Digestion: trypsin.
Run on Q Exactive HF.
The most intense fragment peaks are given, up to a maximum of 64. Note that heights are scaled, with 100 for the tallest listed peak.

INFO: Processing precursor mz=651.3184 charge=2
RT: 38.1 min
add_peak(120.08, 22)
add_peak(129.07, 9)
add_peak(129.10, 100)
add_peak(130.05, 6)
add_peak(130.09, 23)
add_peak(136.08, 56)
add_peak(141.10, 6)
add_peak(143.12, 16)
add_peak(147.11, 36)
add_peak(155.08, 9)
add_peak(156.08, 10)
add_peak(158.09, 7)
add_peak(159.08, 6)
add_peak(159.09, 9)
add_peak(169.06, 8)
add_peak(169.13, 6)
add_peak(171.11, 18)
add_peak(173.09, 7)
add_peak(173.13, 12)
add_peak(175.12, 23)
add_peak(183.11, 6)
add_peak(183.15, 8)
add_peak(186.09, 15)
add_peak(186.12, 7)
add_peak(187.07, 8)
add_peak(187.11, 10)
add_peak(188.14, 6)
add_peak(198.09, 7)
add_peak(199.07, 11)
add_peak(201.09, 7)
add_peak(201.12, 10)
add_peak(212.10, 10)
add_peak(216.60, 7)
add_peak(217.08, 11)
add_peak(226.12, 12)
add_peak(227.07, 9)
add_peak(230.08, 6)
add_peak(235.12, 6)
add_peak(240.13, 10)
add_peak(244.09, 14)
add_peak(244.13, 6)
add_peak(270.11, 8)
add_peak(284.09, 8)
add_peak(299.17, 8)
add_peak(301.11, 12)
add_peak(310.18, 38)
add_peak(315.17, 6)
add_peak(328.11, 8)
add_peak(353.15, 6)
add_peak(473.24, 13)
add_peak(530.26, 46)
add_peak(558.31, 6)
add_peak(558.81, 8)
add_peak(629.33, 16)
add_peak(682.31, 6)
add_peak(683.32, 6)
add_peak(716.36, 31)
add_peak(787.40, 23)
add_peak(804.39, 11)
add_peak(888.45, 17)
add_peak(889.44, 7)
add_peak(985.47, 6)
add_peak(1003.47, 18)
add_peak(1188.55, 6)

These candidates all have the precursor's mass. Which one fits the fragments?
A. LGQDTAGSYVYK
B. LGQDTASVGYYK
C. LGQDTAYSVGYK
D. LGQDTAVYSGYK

LGQDTASVGYYK, choice B. Matched ions (b and y): 9 for A, 12 for B, 9 for C and 9 for D.

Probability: 90%
Explained peaks: 129.10 is y(1)-H2O, 136.08 is imm. Y, 530.26 is y(4), 310.18 is y(2), 147.11 is y(1), 716.36 is y(6), 130.09 is y(1)-NH3, 787.40 is y(7), 1003.47 is y(9), 171.11 is b(2), 888.45 is y(8), 143.12 is a(2), 629.33 is y(5), 186.09 is GQ internal, 244.09 is QD internal, 473.24 is y(3), 301.11 is GQD internal, 226.12 is SVG-H2O internal, 199.07 is DT-H2O internal, 217.08 is DT internal, 187.11 is SV internal, 155.08 is TA-H2O internal, 299.17 is b(3), 173.09 is TA internal, 158.09 is GQ-CO internal, 244.13 is SVG internal, 159.08 is AS internal, 985.47 is y(9)-H2O, 315.17 is ASVG internal, 1188.55 is y(11)